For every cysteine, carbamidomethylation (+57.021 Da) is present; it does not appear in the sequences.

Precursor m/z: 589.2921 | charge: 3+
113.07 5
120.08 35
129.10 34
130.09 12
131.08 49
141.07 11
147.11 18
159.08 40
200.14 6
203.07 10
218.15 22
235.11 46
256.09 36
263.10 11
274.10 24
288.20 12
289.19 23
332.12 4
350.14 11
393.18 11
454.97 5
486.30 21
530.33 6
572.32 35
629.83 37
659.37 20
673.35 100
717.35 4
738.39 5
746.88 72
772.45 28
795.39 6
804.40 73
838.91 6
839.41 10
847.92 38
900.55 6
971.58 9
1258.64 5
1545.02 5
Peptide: ASDFSDGDAKLEQLAAK (0.99)
Precursor error: +0.8 ppm; Bonds covered: 14 of 16; Protein's organism: Homo sapiens; Neutral mass: 1764.854 Da; Order not shown by the fragments: G7-D8, Q13-L14
Annotation: imm(F) (120.08); y1-18 (129.10); y1-17 (130.09); a2 (131.08); b2-18 (141.07); y1 (147.11); b2 (159.08); y2-18 (200.14); internal SD (203.07); y2 (218.15); internal FS (235.11); b3-18 (256.09); internal DF (263.10); b3 (274.10); y3 (289.19); internal SDF-18 (332.12); internal SDF (350.14); y9^2 (486.30); y5 (530.33); y11^2 (572.32); y12^2 (629.83); y6 (659.37); y13^2 (673.35); y14^2 (746.88); y7 (772.45); y15-18^2 (795.39); y15^2 (804.40); y16-18^2 (838.91); y16-17^2 (839.41); y16^2 (847.92); y8 (900.55); y9 (971.58)

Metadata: Origin (species): Homo sapiens. The peptide ions were fragmented by HCD.